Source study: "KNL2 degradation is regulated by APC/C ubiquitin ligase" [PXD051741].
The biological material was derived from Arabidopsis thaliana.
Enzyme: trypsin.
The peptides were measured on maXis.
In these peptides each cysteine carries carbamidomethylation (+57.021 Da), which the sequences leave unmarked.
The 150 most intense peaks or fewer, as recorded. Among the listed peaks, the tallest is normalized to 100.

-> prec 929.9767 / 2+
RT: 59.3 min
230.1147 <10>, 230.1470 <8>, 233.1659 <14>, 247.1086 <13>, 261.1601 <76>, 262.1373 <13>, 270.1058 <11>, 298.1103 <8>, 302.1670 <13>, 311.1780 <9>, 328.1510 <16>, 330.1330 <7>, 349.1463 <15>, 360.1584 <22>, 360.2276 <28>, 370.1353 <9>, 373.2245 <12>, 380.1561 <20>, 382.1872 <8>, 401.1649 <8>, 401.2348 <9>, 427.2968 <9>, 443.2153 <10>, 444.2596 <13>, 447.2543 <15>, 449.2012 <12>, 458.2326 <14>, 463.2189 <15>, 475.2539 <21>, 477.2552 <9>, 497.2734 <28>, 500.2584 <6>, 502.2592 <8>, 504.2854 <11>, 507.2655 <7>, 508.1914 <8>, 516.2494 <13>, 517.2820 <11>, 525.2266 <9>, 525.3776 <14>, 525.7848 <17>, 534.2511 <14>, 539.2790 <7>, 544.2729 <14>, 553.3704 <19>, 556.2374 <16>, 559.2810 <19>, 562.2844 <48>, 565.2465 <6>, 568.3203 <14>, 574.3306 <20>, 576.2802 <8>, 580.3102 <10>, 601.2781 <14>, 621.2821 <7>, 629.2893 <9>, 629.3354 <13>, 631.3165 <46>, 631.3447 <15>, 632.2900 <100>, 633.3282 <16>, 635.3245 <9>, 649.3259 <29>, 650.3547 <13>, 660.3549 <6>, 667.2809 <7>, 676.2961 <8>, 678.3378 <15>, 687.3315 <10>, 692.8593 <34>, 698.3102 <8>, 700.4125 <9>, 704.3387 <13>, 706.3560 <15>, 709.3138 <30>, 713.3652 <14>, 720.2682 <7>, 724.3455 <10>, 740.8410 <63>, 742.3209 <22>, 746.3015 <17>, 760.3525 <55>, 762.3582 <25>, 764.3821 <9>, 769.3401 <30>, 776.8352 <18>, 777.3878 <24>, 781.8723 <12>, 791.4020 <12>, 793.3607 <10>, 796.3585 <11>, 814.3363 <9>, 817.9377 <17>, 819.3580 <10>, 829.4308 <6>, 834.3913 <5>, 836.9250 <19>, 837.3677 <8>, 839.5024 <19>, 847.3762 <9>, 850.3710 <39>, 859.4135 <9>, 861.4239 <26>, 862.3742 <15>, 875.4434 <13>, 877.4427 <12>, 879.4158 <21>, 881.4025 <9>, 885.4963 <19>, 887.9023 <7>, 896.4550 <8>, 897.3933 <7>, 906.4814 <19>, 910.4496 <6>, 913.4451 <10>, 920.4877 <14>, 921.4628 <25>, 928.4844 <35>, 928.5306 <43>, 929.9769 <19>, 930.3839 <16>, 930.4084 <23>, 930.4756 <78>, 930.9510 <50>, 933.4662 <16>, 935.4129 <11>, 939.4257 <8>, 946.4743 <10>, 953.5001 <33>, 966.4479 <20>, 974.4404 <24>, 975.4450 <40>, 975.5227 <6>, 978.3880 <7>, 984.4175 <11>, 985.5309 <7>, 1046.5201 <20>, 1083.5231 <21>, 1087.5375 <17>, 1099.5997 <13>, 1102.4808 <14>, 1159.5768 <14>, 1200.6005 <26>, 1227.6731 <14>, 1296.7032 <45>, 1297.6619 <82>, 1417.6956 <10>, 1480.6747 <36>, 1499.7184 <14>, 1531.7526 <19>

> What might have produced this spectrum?
FLVDSPLIDVQPSGDEK - confident

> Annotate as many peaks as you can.
233.1659 = a2, 261.1601 = b2, 360.2276 = b3, 475.2539 = b4, 544.2729 = y10^2, 562.2844 = b5, 632.2900 = y6, 649.3259 = y12^2, 692.8593 = y13^2, 742.3209 = y7-H2O, 760.3525 = y7, 859.4135 = y8, 885.4963 = b8, 921.4628 = parent-NH3^2, 929.9769 = parent^2, 974.4404 = y9, 1087.5375 = y10, 1099.5997 = b10, 1200.6005 = y11, 1227.6731 = b11, 1297.6619 = y12, 1499.7184 = y14

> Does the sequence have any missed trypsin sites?
No missed sites.